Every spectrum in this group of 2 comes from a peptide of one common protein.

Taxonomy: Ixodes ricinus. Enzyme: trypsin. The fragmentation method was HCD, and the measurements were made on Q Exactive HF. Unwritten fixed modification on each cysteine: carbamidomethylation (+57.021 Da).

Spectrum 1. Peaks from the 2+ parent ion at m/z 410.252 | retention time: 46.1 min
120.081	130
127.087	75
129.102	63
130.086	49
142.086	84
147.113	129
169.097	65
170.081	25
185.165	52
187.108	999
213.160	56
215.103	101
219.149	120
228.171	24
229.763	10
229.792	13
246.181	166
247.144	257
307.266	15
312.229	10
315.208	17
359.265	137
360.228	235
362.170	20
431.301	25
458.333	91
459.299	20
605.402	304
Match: DVFVLVK
Conf.: near certain
Marked peaks:
120.081	130	F immonium
127.087	75	unknown
129.102	63	y1-H2O
130.086	49	y1-NH3
142.086	84	unknown
147.113	129	y1
169.097	65	unknown
170.081	25	unknown
185.165	52	internal-VL-CO
187.108	999	a2
213.160	56	internal-VL
215.103	101	b2
219.149	120	internal-VF-CO
228.171	24	y2-H2O
229.763	10	unknown
229.792	13	unknown
246.181	166	y2
247.144	257	internal-VF
307.266	15	unknown
312.229	10	internal-VLV
315.208	17	unknown
359.265	137	y3
360.228	235	internal-FVL
362.170	20	b3
431.301	25	unknown
458.333	91	y4
459.299	20	internal-VFVL
605.402	304	y5

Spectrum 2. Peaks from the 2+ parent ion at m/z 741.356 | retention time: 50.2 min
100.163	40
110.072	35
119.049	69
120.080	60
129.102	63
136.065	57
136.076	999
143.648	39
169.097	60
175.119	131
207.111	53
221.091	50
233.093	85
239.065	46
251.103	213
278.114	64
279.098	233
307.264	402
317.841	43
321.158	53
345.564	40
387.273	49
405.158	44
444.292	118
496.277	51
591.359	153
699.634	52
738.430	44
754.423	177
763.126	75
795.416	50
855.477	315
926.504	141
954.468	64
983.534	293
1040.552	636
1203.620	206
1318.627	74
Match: YDYGGATYFGIVR
Conf.: near certain
Marked peaks:
100.163	40	unknown
110.072	35	unknown
119.049	69	unknown
120.080	60	F immonium
129.102	63	unknown
136.065	57	unknown
136.076	999	Y immonium
143.648	39	unknown
169.097	60	unknown
175.119	131	y1
207.111	53	unknown
221.091	50	internal-YG
233.093	85	unknown
239.065	46	unknown
251.103	213	a2
278.114	64	internal-YGG
279.098	233	b2
307.264	402	unknown
317.841	43	unknown
321.158	53	unknown
345.564	40	unknown
387.273	49	y3
405.158	44	unknown
444.292	118	y4
496.277	51	unknown
591.359	153	y5
699.634	52	unknown
738.430	44	unknown
754.423	177	y6
763.126	75	unknown
795.416	50	unknown
855.477	315	y7
926.504	141	y8
954.468	64	unknown
983.534	293	y9
1040.552	636	y10
1203.620	206	y11
1318.627	74	y12

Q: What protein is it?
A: Putative vitellogenin-2 (A0A6B0VGF6).

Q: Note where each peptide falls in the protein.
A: YDYGGATYFGIVR (670-682), DVFVLVK (691-697).

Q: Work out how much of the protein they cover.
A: 3% of the sequence (20 out of 774 residues).